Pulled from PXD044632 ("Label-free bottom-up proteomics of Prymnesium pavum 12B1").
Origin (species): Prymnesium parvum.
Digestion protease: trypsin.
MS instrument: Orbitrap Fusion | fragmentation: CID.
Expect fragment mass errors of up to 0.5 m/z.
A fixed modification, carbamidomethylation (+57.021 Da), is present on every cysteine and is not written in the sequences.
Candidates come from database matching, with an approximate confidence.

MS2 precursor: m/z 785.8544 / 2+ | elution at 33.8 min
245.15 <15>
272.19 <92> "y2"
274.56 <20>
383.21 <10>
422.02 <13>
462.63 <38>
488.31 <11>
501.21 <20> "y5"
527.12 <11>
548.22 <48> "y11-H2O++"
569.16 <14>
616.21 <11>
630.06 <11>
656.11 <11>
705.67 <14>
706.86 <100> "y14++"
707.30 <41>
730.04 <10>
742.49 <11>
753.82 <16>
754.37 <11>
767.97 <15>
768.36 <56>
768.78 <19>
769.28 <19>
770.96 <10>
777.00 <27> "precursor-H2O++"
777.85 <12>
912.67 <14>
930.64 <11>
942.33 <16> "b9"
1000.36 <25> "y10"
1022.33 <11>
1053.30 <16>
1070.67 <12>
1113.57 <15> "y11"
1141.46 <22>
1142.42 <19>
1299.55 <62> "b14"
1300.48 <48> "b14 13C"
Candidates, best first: {"ASPSDLNEQGAGGDPR": 0.90}
Modifications: none
Chemical formula: C62H99N21O27
Error: -4.9 ppm
Intensity explained: 47%
Bonds covered: 6 of 15
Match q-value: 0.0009
Neutral mass: 1569.694 Da
Order taken from the database: A1-S2, P3-D5, N7-Q9, G10-A11, G12-D14, P15-R16